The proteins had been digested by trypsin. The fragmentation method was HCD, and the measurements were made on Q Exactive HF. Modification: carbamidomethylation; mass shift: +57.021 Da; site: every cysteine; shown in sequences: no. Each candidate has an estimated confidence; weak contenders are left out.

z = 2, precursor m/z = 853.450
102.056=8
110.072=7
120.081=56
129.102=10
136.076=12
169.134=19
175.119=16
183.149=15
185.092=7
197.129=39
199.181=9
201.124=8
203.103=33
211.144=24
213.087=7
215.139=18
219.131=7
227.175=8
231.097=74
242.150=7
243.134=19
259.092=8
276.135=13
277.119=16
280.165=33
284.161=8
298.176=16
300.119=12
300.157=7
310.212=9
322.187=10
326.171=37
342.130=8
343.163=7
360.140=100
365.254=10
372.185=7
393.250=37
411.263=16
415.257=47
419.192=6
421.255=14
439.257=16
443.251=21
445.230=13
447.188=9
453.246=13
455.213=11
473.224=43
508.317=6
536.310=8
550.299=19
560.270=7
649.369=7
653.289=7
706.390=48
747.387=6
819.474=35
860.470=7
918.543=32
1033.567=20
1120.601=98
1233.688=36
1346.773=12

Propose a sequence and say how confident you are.
TEELISDVLGVEVFR (confidence 99%)

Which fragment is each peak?
y(1) +R: 175.119
y(2) +F: 322.187
y(3) +V: 421.255
y(4) +E: 550.299
y(5) +V: 649.369
y(6) +G: 706.390
y(7) +L: 819.474
y(8) +V: 918.543
y(9) +D: 1033.567
y(10) +S: 1120.601
y(11) +I: 1233.688
y(12) +L: 1346.773
b(2) +TE: 231.097
b(3) +E: 360.140
b(4) +L: 473.224
b(2)-H2O: 213.087
b(3)-H2O: 342.130
b(4)-H2O: 455.213
a(2): 203.103
a(4): 445.230
internal LI-CO: 199.181
internal IS: 201.124
internal EL-CO: 215.139
internal LI: 227.175
internal EL: 243.134
internal EE: 259.092
internal ELIS: 443.251
E immonium: 102.056
F immonium: 120.081

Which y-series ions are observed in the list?
y1, y2, y3, y4, y5, y6, y7, y8, y9, y10, y11 and y12.